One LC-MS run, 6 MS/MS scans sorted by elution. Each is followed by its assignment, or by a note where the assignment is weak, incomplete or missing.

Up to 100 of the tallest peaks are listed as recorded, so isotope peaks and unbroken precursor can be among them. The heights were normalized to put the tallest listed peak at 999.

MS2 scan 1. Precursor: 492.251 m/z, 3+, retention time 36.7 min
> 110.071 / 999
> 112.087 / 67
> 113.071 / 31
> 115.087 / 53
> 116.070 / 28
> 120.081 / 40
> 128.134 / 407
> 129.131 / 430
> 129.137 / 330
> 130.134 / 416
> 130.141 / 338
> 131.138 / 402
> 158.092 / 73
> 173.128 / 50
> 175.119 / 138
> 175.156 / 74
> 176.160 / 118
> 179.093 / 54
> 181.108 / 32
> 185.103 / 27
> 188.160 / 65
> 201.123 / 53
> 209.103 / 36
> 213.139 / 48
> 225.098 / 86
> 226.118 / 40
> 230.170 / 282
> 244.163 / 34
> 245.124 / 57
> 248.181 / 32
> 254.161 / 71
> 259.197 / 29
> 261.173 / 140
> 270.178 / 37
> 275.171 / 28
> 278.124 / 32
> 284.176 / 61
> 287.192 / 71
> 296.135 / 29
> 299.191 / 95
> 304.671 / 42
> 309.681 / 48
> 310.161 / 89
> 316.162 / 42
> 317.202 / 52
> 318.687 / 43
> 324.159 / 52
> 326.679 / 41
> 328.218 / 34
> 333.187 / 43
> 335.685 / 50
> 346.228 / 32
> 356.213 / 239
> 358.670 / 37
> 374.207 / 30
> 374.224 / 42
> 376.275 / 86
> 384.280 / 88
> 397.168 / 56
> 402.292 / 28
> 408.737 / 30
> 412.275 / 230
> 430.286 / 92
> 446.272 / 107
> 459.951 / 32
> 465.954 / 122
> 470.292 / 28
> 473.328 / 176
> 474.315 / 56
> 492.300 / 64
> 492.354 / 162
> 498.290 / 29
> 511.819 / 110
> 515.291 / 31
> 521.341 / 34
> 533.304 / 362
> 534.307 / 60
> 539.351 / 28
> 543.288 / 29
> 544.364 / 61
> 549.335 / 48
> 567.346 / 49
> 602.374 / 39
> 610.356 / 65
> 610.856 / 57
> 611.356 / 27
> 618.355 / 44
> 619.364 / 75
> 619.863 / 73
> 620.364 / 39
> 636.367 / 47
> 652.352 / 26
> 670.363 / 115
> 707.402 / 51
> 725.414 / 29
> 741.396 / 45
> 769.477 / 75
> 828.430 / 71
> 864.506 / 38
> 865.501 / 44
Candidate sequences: {"[TMT6plex]-S[Phospho]LHSAHSLASR": "probable, 85%", "[TMT6plex]-SLHS[Phospho]AHSLASR": "outside chance, 10%"}
Modified residues: a TMT 6/10/11-plex tag on the N-terminus and phosphorylation on S1
Explained intensity: 61%
Bonds covered: 8 of 10
Fragment annotation (best match): imm H (110.071) | imm R-NH3 (112.087) | reporter (128.134) | reporter (129.131) | reporter (129.137) | reporter (130.134) | reporter (130.141) | reporter (131.138) | y1-NH3+ (158.092) | SL-CO internal (173.128) | y1+ (175.119) | AH-CO internal (181.108) | SL internal (201.123) | AH internal (209.103) | HS internal (225.098) | whole tag (230.170) | y2-NH3+ (245.124) | b3-H3PO4++ (275.171) | HSA-H2O internal (278.124) | HSA internal (296.135) | y3-NH3+ (316.162) | b4-H3PO4++ (318.687) | b3++ (324.159) | y6-H2O++ (326.679) | y3+ (333.187) | y6++ (335.685) | b4-H2O++ (358.670) | b1+ (397.168) | b2-H3PO4+ (412.275) | y4+ (446.272) | y5-H2O+ (515.291) | y5+ (533.304) | y5+ isotope (534.307) | b3-H3PO4+ (549.335) | b4-H3PO4+ (636.367) | y6-H2O+ (652.352) | y6+ (670.363) | b5-H3PO4+ (707.402) | y7+ (741.396) | y8+ (828.430)

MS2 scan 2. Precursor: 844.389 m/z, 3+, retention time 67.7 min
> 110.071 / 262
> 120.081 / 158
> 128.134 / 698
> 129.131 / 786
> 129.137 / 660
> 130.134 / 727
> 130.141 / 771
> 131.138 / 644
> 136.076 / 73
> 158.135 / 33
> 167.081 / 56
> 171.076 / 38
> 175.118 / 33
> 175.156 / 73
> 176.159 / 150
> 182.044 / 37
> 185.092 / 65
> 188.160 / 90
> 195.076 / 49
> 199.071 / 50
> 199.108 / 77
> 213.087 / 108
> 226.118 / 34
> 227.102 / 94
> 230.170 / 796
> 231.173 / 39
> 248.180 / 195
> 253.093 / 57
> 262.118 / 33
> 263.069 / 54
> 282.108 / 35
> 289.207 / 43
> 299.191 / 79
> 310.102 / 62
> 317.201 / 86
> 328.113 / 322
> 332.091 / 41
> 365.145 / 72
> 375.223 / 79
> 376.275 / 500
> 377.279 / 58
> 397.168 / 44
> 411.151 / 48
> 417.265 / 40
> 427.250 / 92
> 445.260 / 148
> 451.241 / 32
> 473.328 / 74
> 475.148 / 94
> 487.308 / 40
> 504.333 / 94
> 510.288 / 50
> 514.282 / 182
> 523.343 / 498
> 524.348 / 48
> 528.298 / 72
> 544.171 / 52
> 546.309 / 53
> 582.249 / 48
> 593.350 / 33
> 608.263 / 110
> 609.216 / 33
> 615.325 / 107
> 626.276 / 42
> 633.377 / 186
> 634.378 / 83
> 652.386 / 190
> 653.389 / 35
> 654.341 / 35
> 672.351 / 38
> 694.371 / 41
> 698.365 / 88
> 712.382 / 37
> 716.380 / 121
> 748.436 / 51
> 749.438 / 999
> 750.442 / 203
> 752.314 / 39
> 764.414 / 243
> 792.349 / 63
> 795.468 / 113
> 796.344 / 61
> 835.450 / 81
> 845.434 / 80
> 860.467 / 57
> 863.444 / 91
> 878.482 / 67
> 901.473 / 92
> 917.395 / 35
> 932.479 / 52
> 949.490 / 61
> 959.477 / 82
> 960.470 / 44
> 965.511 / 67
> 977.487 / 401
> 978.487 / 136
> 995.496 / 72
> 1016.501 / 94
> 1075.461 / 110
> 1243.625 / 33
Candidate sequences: {"[TMT6plex]-SQT[Phospho]PSPS[Phospho]TLNIDHMEQK[TMT6plex]": "outside chance, 30%", "[TMT6plex]-SQT[Phospho]PS[Phospho]PSTLNIDHMEQK[TMT6plex]": "outside chance, 25%", "[TMT6plex]-SQT[Phospho]PSPST[Phospho]LNIDHMEQK[TMT6plex]": "outside chance, 20%", "[TMT6plex]-SQTPS[Phospho]PS[Phospho]TLNIDHMEQK[TMT6plex]": "outside chance, 5%"}
Fragment annotation (best match): imm H (110.071) | reporter (128.134) | reporter (129.131) | reporter (129.137) | reporter (130.134) | reporter (130.141) | reporter (131.138) | whole tag (230.170) | whole tag isotope (231.173) | a1+ (289.207) | b1+ (317.201) | y1+ (376.275) | y1+ isotope (377.279) | a2+ (417.265) | b2-H2O+ (427.250) | b2+ (445.260) | y5++ (451.241) | y2-NH3+ (487.308) | y2+ (504.333) | b3-H3PO4+ (528.298) | b3-H2O+ (608.263) | b3+ (626.276) | y3+ (633.377) | y3+ isotope (634.378) | b5-H3PO4+ (712.382) | y4+ (764.414) | b5-H2O+ (792.349) | y5+ (901.473) | y6+ (1016.501) | y8+ (1243.625)

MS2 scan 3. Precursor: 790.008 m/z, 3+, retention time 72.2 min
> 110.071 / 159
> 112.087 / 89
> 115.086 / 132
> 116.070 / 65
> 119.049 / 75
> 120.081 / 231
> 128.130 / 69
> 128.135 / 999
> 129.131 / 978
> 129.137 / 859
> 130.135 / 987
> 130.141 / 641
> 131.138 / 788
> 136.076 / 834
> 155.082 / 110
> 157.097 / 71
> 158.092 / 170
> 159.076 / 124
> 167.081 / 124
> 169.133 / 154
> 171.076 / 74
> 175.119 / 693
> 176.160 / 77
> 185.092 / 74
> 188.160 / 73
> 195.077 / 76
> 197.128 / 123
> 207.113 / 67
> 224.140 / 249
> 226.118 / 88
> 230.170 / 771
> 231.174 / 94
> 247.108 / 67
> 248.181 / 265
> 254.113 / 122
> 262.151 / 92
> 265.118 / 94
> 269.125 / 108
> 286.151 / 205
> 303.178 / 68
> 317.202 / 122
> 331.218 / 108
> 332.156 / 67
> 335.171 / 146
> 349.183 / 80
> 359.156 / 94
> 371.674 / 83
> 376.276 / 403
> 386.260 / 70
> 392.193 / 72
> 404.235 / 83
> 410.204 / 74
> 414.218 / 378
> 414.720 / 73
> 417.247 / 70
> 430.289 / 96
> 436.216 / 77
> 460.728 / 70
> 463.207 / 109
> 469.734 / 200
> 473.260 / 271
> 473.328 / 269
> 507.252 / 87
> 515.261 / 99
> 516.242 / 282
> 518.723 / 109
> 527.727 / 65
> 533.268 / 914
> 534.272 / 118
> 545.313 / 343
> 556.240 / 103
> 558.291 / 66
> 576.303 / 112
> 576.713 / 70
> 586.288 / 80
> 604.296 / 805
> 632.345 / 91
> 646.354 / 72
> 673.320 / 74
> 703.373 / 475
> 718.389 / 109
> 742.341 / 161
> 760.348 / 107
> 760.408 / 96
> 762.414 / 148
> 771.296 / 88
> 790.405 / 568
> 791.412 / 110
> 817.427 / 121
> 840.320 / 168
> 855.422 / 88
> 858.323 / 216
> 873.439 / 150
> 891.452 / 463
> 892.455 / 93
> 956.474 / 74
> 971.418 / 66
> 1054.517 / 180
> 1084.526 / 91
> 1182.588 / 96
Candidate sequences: {"[TMT6plex]-SSS[Phospho]M[Oxidation]S[Phospho]SLTGAYTSGIPSSSR": "outside chance, 30%", "[TMT6plex]-SSS[Phospho]M[Oxidation]SS[Phospho]LTGAYTSGIPSSSR": "outside chance, 25%", "[TMT6plex]-SSSM[Oxidation]S[Phospho]S[Phospho]LTGAYTSGIPSSSR": "outside chance, 15%", "[TMT6plex]-SSS[Phospho]M[Oxidation]SSLT[Phospho]GAYTSGIPSSSR": "outside chance, 5%"}
Fragment annotation (best match): imm R-NH3 (112.087) | reporter (128.130) | reporter (128.135) | reporter (129.131) | reporter (129.137) | reporter (130.135) | reporter (130.141) | reporter (131.138) | imm Y (136.076) | y1-NH3+ (158.092) | y1+ (175.119) | whole tag (230.170) | whole tag isotope (231.174) | y2+ (262.151) | b1+ (317.202) | y3-NH3+ (332.156) | y3+ (349.183) | PSSS internal (359.156) | b2+ (404.235) | y4+ (436.216) | b3-H3PO4+ (473.260) | y5-H2O+ (515.261) | y5-NH3+ (516.242) | y5+ (533.268) | y5+ isotope (534.272) | y6+ (646.354) | y7+ (703.373) | y9-H2O+ (873.439) | y9+ (891.452) | y9+ isotope (892.455) | y10+ (1054.517)

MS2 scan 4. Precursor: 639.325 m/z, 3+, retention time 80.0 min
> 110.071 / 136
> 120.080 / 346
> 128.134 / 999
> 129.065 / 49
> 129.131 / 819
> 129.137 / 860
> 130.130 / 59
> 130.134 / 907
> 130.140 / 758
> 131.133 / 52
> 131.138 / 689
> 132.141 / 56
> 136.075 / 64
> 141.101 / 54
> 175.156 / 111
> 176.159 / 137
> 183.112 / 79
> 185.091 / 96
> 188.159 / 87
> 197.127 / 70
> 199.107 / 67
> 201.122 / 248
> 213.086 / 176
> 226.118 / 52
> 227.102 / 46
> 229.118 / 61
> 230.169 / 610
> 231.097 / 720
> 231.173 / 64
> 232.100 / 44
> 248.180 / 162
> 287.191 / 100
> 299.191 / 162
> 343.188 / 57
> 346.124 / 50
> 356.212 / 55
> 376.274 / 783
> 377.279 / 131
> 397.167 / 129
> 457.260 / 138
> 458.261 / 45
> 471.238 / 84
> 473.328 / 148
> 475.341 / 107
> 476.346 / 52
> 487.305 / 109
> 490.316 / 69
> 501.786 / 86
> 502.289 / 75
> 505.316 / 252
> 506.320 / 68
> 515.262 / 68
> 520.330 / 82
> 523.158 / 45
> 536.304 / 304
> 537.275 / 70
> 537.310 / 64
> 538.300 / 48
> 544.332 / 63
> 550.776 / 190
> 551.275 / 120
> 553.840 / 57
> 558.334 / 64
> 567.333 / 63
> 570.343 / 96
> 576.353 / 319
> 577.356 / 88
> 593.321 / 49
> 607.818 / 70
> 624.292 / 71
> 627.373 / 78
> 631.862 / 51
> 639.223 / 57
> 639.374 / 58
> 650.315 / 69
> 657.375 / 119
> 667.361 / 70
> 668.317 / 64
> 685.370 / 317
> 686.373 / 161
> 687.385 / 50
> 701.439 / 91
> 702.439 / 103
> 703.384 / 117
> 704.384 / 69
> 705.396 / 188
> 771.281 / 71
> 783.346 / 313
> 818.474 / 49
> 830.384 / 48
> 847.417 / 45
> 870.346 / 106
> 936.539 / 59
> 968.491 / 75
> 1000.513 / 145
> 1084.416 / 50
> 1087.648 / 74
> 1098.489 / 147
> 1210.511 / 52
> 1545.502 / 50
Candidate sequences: {"[TMT6plex]-GS[Phospho]TLDLSDLEAEK[TMT6plex]": "probable, 85%", "[TMT6plex]-GST[Phospho]LDLSDLEAEK[TMT6plex]": "outside chance, 15%"}
Modified residues: a TMT 6/10/11-plex tag on the N-terminus, phosphorylation on S2 and a TMT 6/10/11-plex tag on K13
Explained intensity: 58%
Bonds covered: 8 of 12
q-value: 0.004
Fragment annotation (best match): reporter (128.134) | reporter (129.131) | reporter (129.137) | reporter (130.130) | reporter (130.134) | reporter (130.140) | reporter (131.133) | reporter (131.138) | reporter isotope (132.141) | whole tag (230.169) | whole tag isotope (231.173) | b1+ (287.191) | b2-H3PO4+ (356.212) | y1+ (376.274) | y1+ isotope (377.279) | b3-H3PO4+ (457.260) | b3-H3PO4+ isotope (458.261) | y2-H2O+ (487.305) | y2+ (505.316) | y2+ isotope (506.320) | b4-H3PO4+ (570.343) | y3+ (576.353) | y3+ isotope (577.356) | b4+ (668.317) | b5-H3PO4+ (685.370) | b5-H3PO4+ isotope (686.373) | y4-H2O+ (687.385) | y4+ (705.396) | b5+ (783.346) | y5+ (818.474) | b8-H3PO4+ (1000.513) | b8+ (1098.489)

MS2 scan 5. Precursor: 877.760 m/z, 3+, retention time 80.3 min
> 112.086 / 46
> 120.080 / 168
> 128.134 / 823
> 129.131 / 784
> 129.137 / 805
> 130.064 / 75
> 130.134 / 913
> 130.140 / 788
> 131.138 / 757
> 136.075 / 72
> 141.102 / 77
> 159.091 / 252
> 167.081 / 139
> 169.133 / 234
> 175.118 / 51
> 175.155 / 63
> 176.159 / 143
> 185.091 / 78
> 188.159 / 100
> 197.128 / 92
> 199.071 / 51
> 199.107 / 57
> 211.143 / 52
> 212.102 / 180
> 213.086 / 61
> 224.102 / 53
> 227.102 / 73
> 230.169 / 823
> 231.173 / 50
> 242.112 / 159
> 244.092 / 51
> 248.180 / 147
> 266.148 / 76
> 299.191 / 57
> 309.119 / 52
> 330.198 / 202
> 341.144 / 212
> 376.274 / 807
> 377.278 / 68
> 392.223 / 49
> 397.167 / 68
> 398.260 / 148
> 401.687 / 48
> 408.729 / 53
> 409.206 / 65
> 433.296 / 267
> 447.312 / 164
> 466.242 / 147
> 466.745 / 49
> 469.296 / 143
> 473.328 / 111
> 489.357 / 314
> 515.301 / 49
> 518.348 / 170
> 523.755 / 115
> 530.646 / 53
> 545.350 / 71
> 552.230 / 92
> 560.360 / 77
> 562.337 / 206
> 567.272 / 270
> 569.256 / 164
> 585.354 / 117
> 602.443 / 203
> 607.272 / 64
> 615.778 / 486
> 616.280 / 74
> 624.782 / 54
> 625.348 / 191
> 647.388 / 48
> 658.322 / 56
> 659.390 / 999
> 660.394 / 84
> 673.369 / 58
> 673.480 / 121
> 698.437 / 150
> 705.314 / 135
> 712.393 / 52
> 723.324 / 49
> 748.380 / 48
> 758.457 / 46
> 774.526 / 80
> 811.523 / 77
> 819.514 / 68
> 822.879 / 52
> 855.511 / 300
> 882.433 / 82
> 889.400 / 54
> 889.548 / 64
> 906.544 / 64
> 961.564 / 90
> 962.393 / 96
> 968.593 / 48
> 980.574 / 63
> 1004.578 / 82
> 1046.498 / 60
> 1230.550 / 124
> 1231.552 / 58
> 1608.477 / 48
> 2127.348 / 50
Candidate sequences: {"[TMT6plex]-RGTGQSDDS[Phospho]DIWDDTALIK[TMT6plex]": "secure, 99%"}
Modified residues: a TMT 6/10/11-plex tag on the N-terminus, phosphorylation on S9 and a TMT 6/10/11-plex tag on K19
Explained intensity: 53%
Bonds covered: 10 of 18
Fragment annotation: imm R-NH3 (112.086) | reporter (128.134) | reporter (129.131) | reporter (129.137) | reporter (130.134) | reporter (130.140) | reporter (131.138) | imm W (159.091) | whole tag (230.169) | whole tag isotope (231.173) | y1+ (376.274) | y1+ isotope (377.278) | b6++ (408.729) | b7++ (466.242) | b7++ isotope (466.745) | y2+ (489.357) | b8++ (523.755) | y3+ (602.443) | b10-H3PO4++ (615.778) | b10-H3PO4++ isotope (616.280) | y4+ (673.480) | b5-NH3+ (712.393) | y5+ (774.526) | b13-H3PO4++ (822.879) | y6+ (889.548) | y7+ (1004.578) | b8+ (1046.498) | b10-H3PO4+ (1230.550) | b10-H3PO4+ isotope (1231.552)

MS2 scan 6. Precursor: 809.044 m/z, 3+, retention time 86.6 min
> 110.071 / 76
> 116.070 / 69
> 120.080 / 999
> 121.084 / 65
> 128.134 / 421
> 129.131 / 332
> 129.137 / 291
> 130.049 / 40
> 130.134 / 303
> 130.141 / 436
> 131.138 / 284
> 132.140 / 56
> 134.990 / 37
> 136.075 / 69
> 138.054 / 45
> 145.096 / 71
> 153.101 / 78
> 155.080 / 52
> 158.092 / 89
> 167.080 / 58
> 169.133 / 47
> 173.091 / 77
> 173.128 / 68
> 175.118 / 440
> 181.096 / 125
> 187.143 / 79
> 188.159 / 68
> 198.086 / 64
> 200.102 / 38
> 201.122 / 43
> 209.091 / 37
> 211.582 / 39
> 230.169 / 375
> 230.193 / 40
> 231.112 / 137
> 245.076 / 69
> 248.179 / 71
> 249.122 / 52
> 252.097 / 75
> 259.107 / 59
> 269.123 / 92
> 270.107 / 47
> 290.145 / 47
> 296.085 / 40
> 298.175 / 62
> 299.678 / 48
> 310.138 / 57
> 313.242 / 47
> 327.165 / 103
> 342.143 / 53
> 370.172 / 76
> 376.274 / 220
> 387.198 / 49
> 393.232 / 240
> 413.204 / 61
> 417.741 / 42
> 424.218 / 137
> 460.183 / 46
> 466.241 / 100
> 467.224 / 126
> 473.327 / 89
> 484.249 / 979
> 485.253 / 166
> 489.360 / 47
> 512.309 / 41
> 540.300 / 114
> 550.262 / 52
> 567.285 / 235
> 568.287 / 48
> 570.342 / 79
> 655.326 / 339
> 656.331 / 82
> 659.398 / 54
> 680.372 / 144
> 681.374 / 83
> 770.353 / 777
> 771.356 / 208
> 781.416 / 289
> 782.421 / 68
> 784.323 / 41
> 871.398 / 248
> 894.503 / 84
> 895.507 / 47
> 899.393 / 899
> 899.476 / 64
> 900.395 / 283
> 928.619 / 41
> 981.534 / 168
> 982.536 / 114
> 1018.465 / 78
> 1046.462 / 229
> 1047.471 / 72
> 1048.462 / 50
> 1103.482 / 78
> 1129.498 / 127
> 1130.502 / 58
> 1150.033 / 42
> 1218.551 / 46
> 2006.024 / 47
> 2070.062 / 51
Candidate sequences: {"[TMT6plex]-YFDDEFTAQSITIT[Phospho]PPDR": "secure, 99%"}
Modified residues: a TMT 6/10/11-plex tag on the N-terminus and phosphorylation on T14
Explained intensity: 80%
Bonds covered: 11 of 17
Fragment annotation: imm F (120.080) | imm F isotope (121.084) | reporter (128.134) | reporter (129.131) | reporter (129.137) | reporter (130.134) | reporter (130.141) | reporter (131.138) | reporter isotope (132.140) | imm Y (136.075) | TA-CO internal (145.096) | TA-H2O internal (155.080) | y1-NH3+ (158.092) | TA internal (173.091) | SI-CO internal (173.128) | y1+ (175.118) | AQ internal (200.102) | SI internal (201.122) | whole tag (230.169) | FT-H2O internal (231.112) | DE internal (245.076) | FT internal (249.122) | y2+ (290.145) | PPD internal (310.138) | y3-NH3+ (370.172) | y3+ (387.198) | b1+ (393.232) | y4-H2O+ (466.241) | y4-NH3+ (467.224) | y4+ (484.249) | y4+ isotope (485.253) | a2+ (512.309) | b2+ (540.300) | y5-H3PO4+ (567.285) | y5-H3PO4+ isotope (568.287) | b3+ (655.326) | b3+ isotope (656.331) | y6-H3PO4+ (680.372) | y6-H3PO4+ isotope (681.374) | b4+ (770.353) | b4+ isotope (771.356) | y7-H3PO4+ (781.416) | y7-H3PO4+ isotope (782.421) | a5+ (871.398) | y8-H3PO4+ (894.503) | y8-H3PO4+ isotope (895.507) | b5+ (899.393) | b5+ isotope (900.395) | y9-H3PO4+ (981.534) | y9-H3PO4+ isotope (982.536) | a6+ (1018.465) | b6+ (1046.462) | b6+ isotope (1047.471) | b7-H2O+ (1129.498) | b7-H2O+ isotope (1130.502) | b8+ (1218.551)

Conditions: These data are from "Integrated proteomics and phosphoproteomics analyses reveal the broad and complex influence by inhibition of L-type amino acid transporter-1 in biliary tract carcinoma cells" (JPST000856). Organism: Homo sapiens. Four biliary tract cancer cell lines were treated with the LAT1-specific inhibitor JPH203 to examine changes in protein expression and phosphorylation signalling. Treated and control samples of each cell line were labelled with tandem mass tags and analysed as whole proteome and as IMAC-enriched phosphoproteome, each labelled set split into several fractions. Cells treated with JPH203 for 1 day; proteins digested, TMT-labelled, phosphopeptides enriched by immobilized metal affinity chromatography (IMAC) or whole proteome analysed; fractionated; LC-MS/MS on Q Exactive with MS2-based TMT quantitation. Conditions of this sample: strain: KKU-213; material: biliary tract cancer cells; extract: IMAC phosphopeptide enrichment. The proteins had been digested by trypsin. Instrument of acquisition: Q Exactive.